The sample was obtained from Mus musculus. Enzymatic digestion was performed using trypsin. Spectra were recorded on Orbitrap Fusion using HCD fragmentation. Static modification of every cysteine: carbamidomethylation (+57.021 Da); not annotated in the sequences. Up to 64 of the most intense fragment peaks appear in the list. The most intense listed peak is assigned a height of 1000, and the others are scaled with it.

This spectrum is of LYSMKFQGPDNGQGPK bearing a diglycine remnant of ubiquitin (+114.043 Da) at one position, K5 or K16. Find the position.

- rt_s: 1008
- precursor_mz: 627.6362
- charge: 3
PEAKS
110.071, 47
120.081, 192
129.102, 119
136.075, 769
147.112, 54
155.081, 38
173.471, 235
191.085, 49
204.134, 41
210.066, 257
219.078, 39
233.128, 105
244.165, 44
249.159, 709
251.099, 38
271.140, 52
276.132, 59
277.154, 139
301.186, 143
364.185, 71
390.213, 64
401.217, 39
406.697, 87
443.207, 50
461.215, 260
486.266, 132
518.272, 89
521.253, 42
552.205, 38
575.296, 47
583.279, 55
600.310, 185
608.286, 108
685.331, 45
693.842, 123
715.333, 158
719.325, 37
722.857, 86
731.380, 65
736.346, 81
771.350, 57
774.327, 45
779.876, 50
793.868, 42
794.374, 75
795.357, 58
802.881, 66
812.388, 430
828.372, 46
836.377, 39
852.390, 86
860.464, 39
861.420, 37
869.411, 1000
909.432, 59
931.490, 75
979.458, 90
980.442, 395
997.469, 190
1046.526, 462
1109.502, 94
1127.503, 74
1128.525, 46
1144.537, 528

A modification at K5 accounts for y8+ at 812.388, y9+ at 869.411 and y11+ at 1144.537, whereas one at K16 does not. Site = K5; peptide = LYSMK[GG]FQGPDNGQGPK.

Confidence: secure
Fragment annotation: [(869.411, "y9+"), (136.075, "immonium Y"), (249.159, "a2+"), (1144.537, "y11+"), (812.388, "y8+"), (980.442, "y10-NH3+"), (461.215, "internal SMK[GG]"), (120.081, "immonium F"), (997.469, "y10+"), (600.310, "y6+"), (715.333, "y7+"), (301.186, "y3+"), (277.154, "b2+"), (486.266, "y5+"), (693.842, "y12++"), (129.102, "y1-H2O+"), (608.286, "internal SMK[GG]F"), (979.458, "y10-H2O+"), (518.272, "internal K[GG]FQ"), (406.697, "y8++"), (852.390, "y9-NH3+"), (794.374, "y8-H2O+"), (1127.503, "y11-NH3+"), (364.185, "b3+"), (802.881, "y14++"), (390.213, "internal K[GG]F"), (276.132, "internal FQ"), (795.357, "y8-NH3+"), (583.279, "y6-NH3+"), (147.112, "y1+"), (443.207, "internal SMK[GG]-H2O"), (191.085, "internal SM-CO"), (575.296, "internal K[GG]FQG"), (685.331, "y12-NH3++"), (244.165, "y2+"), (793.868, "y14-H2O++"), (521.253, "internal MK[GG]F"), (219.078, "internal SM"), (155.081, "internal GP")]